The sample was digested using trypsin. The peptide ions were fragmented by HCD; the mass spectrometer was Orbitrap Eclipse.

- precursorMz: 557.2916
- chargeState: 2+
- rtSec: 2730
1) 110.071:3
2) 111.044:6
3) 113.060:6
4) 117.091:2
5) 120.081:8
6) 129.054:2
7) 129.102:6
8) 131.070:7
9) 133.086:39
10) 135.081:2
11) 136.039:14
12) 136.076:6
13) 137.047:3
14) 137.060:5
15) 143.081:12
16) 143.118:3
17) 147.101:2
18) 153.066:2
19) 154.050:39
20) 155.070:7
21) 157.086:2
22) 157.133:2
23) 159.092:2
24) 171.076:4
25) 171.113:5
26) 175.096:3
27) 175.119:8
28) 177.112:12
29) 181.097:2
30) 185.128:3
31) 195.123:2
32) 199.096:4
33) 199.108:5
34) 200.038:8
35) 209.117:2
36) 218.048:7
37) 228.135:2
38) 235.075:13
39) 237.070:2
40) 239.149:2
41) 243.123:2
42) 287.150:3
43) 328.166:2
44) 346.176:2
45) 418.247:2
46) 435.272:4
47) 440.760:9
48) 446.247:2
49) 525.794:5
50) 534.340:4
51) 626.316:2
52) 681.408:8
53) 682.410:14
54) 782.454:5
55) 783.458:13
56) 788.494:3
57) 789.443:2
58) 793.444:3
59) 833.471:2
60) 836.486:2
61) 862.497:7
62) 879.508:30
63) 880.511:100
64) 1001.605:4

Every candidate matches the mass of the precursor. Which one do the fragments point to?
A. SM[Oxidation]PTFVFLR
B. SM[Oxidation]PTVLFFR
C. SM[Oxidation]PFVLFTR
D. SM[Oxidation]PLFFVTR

Candidate A. b and y ions matched in the spectrum: 7 for A, 5 for B, 4 for C and 4 for D.

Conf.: 99%
Labelled peaks:
m/z 120.081: imm F
m/z 171.076: b2-CH4SO
m/z 175.119: y1
m/z 235.075: b2
m/z 418.247: y3-NH3
m/z 435.272: y3
m/z 534.340: y4
m/z 681.408: y5
m/z 782.454: y6
m/z 879.508: y7